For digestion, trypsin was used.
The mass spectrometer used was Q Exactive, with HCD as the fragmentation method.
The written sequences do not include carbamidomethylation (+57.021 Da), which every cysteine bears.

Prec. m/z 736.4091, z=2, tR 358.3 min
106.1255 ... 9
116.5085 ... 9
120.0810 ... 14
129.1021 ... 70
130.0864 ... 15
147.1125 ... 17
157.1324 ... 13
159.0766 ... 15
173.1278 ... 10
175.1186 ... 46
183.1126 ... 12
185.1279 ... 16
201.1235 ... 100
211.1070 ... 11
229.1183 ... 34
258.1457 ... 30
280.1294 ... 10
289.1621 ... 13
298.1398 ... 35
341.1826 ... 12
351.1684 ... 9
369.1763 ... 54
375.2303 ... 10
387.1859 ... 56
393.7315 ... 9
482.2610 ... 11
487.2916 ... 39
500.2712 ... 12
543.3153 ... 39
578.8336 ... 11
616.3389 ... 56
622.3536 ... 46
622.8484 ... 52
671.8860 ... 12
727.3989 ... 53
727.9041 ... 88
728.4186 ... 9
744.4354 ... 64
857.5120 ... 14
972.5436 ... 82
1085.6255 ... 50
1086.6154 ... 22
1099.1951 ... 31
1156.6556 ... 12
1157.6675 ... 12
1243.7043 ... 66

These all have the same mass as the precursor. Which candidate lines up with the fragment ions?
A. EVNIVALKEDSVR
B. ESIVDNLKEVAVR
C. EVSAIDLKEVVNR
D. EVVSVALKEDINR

It is C, EVSAIDLKEVVNR. The matched b and y ions number 5 for A, 2 for B, 17 for C and 6 for D.

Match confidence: confident
Peak identities: 175.12: y(1) | 289.16: y(2) | 487.29: y(4) | 616.34: y(5) | 744.44: y(6) | 857.51: y(7) | 972.54: y(8) | 1085.63: y(9) | 543.32: y(9)++ | 1156.66: y(10) | 578.83: y(10)++ | 1243.70: y(11) | 622.35: y(11)++ | 671.89: y(12)++ | 229.12: b(2) | 387.19: b(4) | 500.27: b(5) | 211.11: b(2)-H2O | 298.14: b(3)-H2O | 369.18: b(4)-H2O | 482.26: b(5)-H2O | 201.12: a(2) | 727.40: precursor-H2O++ | 727.90: precursor-NH3++ | 157.13: int AI-CO | 159.08: int SA | 185.13: int AI | 258.15: int KE | 1157.67: y(10) iso1